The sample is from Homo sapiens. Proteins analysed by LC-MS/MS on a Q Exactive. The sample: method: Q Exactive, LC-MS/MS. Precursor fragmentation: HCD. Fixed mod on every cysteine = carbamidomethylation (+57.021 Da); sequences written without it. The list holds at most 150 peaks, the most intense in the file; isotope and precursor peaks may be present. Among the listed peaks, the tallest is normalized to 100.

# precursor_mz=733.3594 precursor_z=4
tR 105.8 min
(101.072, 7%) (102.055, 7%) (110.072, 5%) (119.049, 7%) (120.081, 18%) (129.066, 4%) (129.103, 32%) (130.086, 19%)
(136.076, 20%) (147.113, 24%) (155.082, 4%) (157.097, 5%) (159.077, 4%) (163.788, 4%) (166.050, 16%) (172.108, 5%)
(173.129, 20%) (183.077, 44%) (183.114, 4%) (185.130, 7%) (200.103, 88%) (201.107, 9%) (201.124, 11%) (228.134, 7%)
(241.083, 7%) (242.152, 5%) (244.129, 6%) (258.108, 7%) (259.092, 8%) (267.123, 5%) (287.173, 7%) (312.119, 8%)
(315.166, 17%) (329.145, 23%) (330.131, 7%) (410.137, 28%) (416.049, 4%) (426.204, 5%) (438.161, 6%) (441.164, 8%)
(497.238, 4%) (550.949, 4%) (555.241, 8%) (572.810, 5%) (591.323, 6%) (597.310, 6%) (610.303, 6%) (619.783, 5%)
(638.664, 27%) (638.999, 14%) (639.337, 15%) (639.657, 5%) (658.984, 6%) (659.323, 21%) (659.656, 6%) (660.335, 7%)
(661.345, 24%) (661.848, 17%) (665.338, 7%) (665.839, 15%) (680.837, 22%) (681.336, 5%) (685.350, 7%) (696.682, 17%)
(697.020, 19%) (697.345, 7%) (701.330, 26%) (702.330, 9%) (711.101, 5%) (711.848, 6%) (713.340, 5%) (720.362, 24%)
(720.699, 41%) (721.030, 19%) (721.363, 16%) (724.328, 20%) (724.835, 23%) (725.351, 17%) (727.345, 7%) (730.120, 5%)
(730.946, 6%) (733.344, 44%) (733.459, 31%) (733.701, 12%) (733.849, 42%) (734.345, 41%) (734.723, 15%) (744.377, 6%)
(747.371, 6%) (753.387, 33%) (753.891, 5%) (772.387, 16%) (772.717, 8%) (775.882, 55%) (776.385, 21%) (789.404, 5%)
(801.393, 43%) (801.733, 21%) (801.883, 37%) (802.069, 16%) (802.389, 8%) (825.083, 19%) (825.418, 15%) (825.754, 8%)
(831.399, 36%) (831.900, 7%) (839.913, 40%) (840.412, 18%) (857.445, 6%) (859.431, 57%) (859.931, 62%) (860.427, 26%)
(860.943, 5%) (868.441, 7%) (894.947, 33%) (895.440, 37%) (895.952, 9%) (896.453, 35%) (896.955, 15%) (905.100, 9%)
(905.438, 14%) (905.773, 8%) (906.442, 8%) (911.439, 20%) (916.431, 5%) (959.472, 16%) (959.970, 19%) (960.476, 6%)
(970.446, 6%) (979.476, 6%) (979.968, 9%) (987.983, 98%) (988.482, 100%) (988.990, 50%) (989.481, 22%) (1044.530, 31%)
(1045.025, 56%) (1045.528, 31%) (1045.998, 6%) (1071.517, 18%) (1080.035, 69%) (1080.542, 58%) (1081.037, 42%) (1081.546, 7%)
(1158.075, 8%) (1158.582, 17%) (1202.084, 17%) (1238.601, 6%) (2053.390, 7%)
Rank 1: AQEEASGVALGEAPDHSYESLRVTSAQK (0.90)
Modified residues: none | Molecular formula: C123H196N36O47 | Protein: Delta(3,5)-Delta(2,4)-dienoyl-CoA isomerase, mitochondrial (ECH1, Q13011) | Protein positions: 38-65 | Organism: Homo sapiens | Precursor neutral mass: 2929.408 Da
Fragment annotation: 147.113 [y1] | 753.387 [y13++] | 859.431 [y15++] | 894.947 [y16++] | 959.472 [y17++] | 987.983 [y18++] | 658.984 [y18+++] | 1044.530 [y19++] | 696.682 [y19+++] | 1080.035 [y20++] | 720.362 [y20+++] | 1158.075 [y22++] | 772.387 [y22+++] | 801.393 [y23+++] | 825.083 [y24+++] | 200.103 [b2] | 329.145 [b3] | 129.103 [y1-H2O] | 130.086 [y1-NH3] | 744.377 [y13-H2O++] | 801.883 [y14-H2O++] | 979.476 [y18-NH3++] | 1071.517 [y20-NH3++] | 183.077 [b2-NH3] | 312.119 [b3-NH3] | 441.164 [b4-NH3] | 172.108 [a2] | 157.097 [internal-GV] | 159.077 [internal-AS] | 173.129 [internal-SL-CO] | 183.114 [internal-SL-H2O] | 185.130 [internal-AL] | 201.124 [internal-SL] | 228.134 [internal-GVA] | 241.083 [internal-EE-H2O] | 242.152 [internal-ALG] | 244.129 [internal-SGV] | 258.108 [internal-QE] | 259.092 [internal-EE] | 315.166 [internal-ASGV] | 330.131 [internal-EEA] | 101.072 [imm. Q] | 102.055 [imm. E] | 110.072 [imm. H] | 136.076 [imm. Y] | 201.107 [b2 13C] | 697.020 [y19+++ 13C] | 720.699 [y20+++ 13C] | 721.030 [y20+++ 13C2] | 721.363 [y20+++ 13C3] | 753.891 [y13++ 13C] | 772.717 [y22+++ 13C] | 801.733 [y23+++ 13C] | 802.069 [y23+++ 13C2] | 802.389 [y14-H2O++ 13C] | 825.418 [y24+++ 13C] | 825.754 [y24+++ 13C2] | 859.931 [y15++ 13C] | 860.427 [y15++ 13C2] | 959.970 [y17++ 13C] | 960.476 [y17++ 13C2] | 988.482 [y18++ 13C] | 988.990 [y18++ 13C2] | 1045.025 [y19++ 13C] | 1045.528 [y19++ 13C2] | 1080.542 [y20++ 13C] | 1081.037 [y20++ 13C2] | 1081.546 [y20++ 13C3] | 1158.582 [y22++ 13C]